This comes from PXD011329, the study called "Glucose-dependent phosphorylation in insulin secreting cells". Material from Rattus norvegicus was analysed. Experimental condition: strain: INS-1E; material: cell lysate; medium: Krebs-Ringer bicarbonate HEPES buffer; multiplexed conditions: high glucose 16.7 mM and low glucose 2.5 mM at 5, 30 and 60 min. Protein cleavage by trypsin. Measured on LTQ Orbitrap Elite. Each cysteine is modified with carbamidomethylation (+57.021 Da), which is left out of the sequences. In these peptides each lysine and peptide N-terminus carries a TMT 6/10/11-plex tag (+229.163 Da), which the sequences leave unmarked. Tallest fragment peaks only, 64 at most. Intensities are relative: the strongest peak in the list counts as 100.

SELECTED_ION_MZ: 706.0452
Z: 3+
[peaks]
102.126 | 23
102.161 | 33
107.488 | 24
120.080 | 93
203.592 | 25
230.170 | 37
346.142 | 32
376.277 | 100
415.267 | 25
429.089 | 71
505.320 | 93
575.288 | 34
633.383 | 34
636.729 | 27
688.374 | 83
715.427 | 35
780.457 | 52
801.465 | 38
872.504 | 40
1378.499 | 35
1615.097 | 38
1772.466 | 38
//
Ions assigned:
376.277	y1+
120.080	imm. F
505.320	y2+
688.374	b4+
780.457	y4+
872.504	b6+
801.465	b5+
230.170	cleaved tag
575.288	b3+
633.383	y3+
Peptide candidates:
#1 TEDLLATFSEFQEK (prob. 99%)
Chemical formula: C90[13C]8H152N18[15N]2O31; Precursor neutral mass: 2115.114 Da; Order not fixed by the main ion series: T1-D3, T7-E10